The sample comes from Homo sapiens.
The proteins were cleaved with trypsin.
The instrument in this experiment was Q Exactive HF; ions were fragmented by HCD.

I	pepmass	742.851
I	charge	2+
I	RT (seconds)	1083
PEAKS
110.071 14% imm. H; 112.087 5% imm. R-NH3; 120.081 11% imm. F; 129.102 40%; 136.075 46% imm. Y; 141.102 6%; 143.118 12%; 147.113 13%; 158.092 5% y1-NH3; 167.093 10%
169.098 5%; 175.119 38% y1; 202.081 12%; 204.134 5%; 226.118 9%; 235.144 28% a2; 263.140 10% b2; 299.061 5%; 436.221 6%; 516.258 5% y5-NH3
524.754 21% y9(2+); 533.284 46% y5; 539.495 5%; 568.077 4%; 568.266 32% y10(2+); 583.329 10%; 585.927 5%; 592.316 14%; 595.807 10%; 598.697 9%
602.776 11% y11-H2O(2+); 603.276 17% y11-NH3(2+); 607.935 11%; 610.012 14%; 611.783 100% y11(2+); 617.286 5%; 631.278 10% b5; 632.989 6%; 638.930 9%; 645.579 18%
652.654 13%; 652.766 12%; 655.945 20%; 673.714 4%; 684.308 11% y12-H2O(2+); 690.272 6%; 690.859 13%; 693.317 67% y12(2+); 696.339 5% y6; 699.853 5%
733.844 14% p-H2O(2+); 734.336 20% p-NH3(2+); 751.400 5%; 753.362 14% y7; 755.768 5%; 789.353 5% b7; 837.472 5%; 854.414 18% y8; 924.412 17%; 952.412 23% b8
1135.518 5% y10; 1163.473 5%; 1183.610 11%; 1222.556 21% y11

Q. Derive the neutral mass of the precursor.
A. 1483.687 Da, from (m/z − 1.00728) × 2.

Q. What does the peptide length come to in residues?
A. It contains 13 residues.

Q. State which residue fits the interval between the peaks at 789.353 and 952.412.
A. The spacing comes out at 163.059. That corresponds to tyrosine (Y), residue mass 163.063.

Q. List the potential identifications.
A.
1. VYSSH(cam)TGYPGGFR, 0.90

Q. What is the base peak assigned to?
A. m/z 611.783 is y11(2+): the last 11 residues (SSHTGYPGGFR), charge 2+.

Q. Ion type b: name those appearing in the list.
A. b2, b5, b7 and b8.

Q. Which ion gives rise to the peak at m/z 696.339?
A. Ion: y6. m/z: 696.339. Corresponds to the last 6 residues (YPGGFR), charge 1+.